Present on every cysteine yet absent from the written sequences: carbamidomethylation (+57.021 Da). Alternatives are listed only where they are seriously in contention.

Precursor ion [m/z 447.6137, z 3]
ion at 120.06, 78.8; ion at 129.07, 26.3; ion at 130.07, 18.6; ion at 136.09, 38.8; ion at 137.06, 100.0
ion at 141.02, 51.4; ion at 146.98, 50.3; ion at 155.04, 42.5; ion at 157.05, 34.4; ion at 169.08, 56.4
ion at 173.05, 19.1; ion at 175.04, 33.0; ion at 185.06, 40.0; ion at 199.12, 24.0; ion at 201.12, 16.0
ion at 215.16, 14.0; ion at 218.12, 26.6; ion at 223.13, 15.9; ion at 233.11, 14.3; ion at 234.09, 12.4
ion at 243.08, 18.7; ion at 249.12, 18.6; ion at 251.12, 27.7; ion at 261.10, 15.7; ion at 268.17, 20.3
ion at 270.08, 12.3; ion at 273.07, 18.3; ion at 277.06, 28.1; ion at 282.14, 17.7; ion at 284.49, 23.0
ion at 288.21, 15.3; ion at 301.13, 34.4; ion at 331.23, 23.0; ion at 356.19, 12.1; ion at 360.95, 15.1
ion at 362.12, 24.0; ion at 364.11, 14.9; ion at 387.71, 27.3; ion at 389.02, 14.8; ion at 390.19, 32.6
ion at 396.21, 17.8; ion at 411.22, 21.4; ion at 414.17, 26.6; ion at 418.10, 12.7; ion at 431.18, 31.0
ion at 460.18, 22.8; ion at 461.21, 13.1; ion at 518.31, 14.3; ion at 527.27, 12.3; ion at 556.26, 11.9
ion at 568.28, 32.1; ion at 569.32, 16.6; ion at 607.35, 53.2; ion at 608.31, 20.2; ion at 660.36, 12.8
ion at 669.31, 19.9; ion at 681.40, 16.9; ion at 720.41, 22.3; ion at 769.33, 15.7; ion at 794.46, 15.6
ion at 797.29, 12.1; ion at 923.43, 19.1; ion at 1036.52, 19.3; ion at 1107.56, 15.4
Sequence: K(+8)PALELLHYLK(+8)
Est. probability: 99%
Lower-ranked matches: -
Modified residues: a heavy SILAC label on K1 and a heavy SILAC label on K11
Molecular formula: C52[13C]12H105N11[15N]4O15
Calculated mass: 1339.8199 Da
Bond coverage: 9 of 10
From protein: Small ribosomal subunit protein mS29 (DAP3, P51398)
Position in protein: 103-113
Protein's organism: Homo sapiens
Observed mass: 1339.819 Da
Ions assigned: 136.09 = immonium Y | 137.06 = y1-H2O | 155.04 = y1 | 251.12 = y2-NH3 | 268.17 = y2 | 277.06 = a3 | 387.71 = b7++ | 414.17 = y3-NH3 | 418.10 = b4 | 431.18 = y3 | 568.28 = y4 | 660.36 = b6 | 681.40 = y5 | 794.46 = y6 | 923.43 = y7 | 1036.52 = y8 | 1107.56 = y9

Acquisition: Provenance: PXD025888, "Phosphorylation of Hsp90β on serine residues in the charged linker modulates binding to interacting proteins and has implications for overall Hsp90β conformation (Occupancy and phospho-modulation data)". The sample originates from Homo sapiens. Spectra were acquired on Orbitrap Fusion. Fragment masses are of low resolution, good to about 0.5 m/z.